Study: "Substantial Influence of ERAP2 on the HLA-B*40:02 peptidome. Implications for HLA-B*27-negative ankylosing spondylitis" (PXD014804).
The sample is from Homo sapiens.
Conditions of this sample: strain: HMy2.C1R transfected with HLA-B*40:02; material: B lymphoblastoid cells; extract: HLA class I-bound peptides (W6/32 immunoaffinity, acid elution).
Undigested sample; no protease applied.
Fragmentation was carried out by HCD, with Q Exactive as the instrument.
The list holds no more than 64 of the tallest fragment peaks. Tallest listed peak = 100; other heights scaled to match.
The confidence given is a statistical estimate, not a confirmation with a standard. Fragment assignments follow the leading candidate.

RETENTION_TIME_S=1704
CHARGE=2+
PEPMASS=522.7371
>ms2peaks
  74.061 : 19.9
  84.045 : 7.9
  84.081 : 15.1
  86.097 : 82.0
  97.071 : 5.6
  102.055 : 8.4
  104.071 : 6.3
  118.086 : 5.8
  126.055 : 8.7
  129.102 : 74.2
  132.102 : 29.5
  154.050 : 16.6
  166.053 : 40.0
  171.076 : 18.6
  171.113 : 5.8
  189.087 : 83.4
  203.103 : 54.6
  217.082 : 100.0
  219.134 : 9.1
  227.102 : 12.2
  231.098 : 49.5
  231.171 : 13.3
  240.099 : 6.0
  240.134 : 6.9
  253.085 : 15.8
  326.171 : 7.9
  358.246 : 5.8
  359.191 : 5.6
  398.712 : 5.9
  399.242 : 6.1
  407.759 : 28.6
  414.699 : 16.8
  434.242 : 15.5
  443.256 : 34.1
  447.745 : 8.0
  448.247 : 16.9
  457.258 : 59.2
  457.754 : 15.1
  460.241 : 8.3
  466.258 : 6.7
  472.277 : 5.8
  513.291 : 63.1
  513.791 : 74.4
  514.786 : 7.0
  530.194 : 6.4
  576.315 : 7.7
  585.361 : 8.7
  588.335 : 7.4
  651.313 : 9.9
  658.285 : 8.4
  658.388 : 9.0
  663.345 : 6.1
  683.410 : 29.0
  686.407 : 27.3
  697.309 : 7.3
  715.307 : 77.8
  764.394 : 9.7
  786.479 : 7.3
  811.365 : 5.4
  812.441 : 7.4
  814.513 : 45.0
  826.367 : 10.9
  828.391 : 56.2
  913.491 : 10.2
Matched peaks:
84.045 E-H2O immonium
84.081 K-NH3 immonium
86.097 L/I immonium
102.055 E immonium
166.053 y1
189.087 a2
217.082 b2
253.085 y2
414.699 y7++
530.194 y4
651.313 y6-CH4SO
658.285 y5
715.307 y6
764.394 y7-CH4SO
811.365 y7-NH3
828.391 y7
Assignment: SEIGKNYSM[+15.9949] [99%]
Formula: C43H69N11O17S
Monoisotopic mass: 1043.4594 Da
Precursor error: +0.3 ppm
Matched intensity: 38%
Bonds covered: 6 of 8
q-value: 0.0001
Measured neutral mass: 1043.460 Da
Further peaks fit a co-eluting peptide: TEKTKPEVL, charge 2, m/z 522.80; its peaks: y1 132.102, b2 231.098, y2 231.171, b3 359.191, b4 460.241, y5 585.361, b5 588.335, y6 686.407